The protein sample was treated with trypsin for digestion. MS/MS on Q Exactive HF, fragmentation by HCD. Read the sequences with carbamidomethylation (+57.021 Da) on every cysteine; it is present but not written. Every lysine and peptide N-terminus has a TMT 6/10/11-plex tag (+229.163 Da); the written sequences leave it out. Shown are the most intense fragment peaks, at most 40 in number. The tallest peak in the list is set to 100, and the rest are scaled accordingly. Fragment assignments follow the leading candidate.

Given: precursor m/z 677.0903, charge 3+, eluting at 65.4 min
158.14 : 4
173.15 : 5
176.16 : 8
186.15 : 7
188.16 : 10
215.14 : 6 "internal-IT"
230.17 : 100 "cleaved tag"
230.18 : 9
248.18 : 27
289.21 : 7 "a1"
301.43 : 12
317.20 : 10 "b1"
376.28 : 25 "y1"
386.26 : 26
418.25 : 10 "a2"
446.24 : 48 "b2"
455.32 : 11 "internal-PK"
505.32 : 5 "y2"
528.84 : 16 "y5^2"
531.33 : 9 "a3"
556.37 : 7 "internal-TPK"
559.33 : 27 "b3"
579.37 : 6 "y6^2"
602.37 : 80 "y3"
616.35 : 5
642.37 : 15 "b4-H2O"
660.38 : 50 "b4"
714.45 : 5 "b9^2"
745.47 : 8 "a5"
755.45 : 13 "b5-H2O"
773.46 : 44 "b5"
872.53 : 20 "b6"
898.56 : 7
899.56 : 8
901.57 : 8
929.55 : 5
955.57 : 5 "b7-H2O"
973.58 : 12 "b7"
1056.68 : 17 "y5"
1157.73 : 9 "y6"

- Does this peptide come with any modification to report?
  No modifications to list.

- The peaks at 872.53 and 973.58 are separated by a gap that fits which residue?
  The observed gap, 101.05, agrees with the residue mass of threonine (T), 101.05.

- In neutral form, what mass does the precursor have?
  It comes to 2028.249 Da, via (m/z − 1.00728) × 3.

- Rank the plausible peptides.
  SEITLVTPKPEK, 99%

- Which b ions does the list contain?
  b1, b2, b3, b4, b5, b6, b7 and b9.

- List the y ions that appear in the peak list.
  y1, y2, y3, y5 and y6.